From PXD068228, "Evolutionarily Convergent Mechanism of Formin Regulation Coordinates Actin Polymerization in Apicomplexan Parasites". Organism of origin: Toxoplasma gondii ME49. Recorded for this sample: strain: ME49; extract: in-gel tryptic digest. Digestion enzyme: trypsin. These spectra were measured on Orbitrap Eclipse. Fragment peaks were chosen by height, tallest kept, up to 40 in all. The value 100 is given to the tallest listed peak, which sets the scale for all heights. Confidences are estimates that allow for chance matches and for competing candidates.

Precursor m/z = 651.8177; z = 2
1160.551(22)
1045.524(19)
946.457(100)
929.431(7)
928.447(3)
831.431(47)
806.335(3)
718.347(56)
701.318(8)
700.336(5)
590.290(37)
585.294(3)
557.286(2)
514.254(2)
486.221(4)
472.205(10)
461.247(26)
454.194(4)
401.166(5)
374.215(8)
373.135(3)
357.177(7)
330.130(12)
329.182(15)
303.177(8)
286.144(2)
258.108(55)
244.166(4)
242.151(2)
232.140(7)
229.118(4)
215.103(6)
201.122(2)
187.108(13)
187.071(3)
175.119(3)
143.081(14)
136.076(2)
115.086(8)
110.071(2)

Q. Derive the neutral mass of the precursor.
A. M = (m/z − 1.00728) × 2 = 1301.621 Da.

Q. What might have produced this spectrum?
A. AADVDLQESAAGR
Reliability: 99%

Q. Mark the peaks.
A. 115.086 -> a2; 143.081 -> b2; 175.119 -> y1; 187.071 -> internal AD; 187.108 -> internal DV-CO; 201.122 -> internal DL-CO; 215.103 -> internal DV; 229.118 -> internal DL; 232.140 -> y2; 242.151 -> internal LQ; 258.108 -> b3; 303.177 -> y3; 329.182 -> a4; 330.130 -> internal DVD; 357.177 -> b4; 374.215 -> y4; 401.166 -> internal ADVD; 454.194 -> b5-H2O; 461.247 -> y5; 472.205 -> b5; 486.221 -> internal DLQE; 585.294 -> b6; 590.290 -> y6; 700.336 -> y7-H2O; 701.318 -> y7-NH3; 718.347 -> y7; 831.431 -> y8; 928.447 -> y9-H2O; 929.431 -> b9; 946.457 -> y9; 1045.524 -> y10; 1160.551 -> y11

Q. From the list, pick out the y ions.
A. y1, y2, y3, y4, y5, y6, y7, y8, y9, y10 and y11.

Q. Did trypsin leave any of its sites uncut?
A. Zero.

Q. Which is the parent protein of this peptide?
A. Uncharacterized protein (TGME49_240510, S8GFU2), residues 311 to 323.